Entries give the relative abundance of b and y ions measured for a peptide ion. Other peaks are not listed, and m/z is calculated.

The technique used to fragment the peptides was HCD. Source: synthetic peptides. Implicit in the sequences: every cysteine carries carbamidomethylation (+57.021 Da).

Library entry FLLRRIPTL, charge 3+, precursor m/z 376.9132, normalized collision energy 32
434.790 999 <y7(2+)>
491.332 979 <y8(2+)>
343.727 769 <b5(2+)>
378.248 320 <y6(2+)>
132.102 260 <y1>
400.269 150 <b6(2+)>
499.319 100 <b8(2+)>
261.160 90 <b2>
330.202 90 <y3>
448.795 50 <b7(2+)>
686.446 40 <b5>
599.388 30 <y5>

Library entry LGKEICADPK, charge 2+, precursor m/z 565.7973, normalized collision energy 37
244.166 999 <y2>
428.250 210 <b4>
147.113 170 <y1>
887.429 100 <b8>
832.387 90 <y7>
541.334 70 <b5>
590.260 60 <y5>
703.344 60 <y6>
299.208 50 <b3>
1017.503 30 <y9>
171.113 20 <b2>
509.255 20 <y9(2+)>
701.365 20 <b6>
772.402 20 <b7>
359.193 10 <y3>
430.230 10 <y4>
960.482 10 <y8>

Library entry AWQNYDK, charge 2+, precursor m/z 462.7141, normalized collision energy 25
667.305 999 <y5>
258.124 470 <b2>
539.246 260 <y4>
427.196 210 <y6(2+)>
853.384 110 <y6>
425.203 80 <y3>
262.140 70 <y2>
147.113 60 <y1>
386.182 30 <b3>
334.156 10 <y5(2+)>
778.315 10 <b6>

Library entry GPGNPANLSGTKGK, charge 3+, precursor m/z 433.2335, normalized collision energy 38
577.330 999 <y6>
326.146 609 <b4>
490.298 579 <y5>
155.081 490 <b2>
204.134 360 <y2>
332.229 360 <y3>
804.457 270 <y8>
690.414 240 <y7>
423.199 220 <b5>
212.103 210 <b3>
875.495 160 <y9>
433.277 150 <y4>
494.236 150 <b6>
608.279 150 <b7>
486.777 130 <y10(2+)>
147.113 90 <y1>
289.169 60 <y6(2+)>
972.547 60 <y10>
245.653 30 <y5(2+)>
438.251 30 <y9(2+)>
217.142 20 <y4(2+)>
721.363 20 <b8>
345.711 10 <y7(2+)>

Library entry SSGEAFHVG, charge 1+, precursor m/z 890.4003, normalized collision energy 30
716.300 999 <b7>
312.167 769 <y3>
815.368 509 <b8>
459.235 170 <y4>
579.241 120 <b6>
432.173 100 <b5>
530.272 70 <y5>

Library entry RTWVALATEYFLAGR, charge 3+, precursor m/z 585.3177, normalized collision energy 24
726.393 999 <y6>
563.330 918 <y5>
727.425 693 <b6>
416.262 632 <y4>
303.178 550 <y3>
614.341 510 <b5>
798.462 428 <b7>
1028.552 387 <b9>
399.735 347 <b7(2+)>
232.140 326 <y2>
364.216 306 <b6(2+)>
855.436 306 <y7>
956.484 265 <y8>
450.259 245 <b8(2+)>
596.311 224 <b10(2+)>
478.745 204 <y8(2+)>
363.700 163 <y6(2+)>
514.780 163 <b9(2+)>
669.846 143 <b11(2+)>
543.304 122 <b4>
899.510 122 <b8>
1191.616 122 <b10>
307.674 102 <b5(2+)>
1027.521 102 <y9>
282.169 82 <y5(2+)>
514.264 61 <y9(2+)>
175.119 41 <y1>
428.222 41 <y7(2+)>
1338.684 41 <b11>
258.156 20 <b2>
655.859 20 <y12(2+)>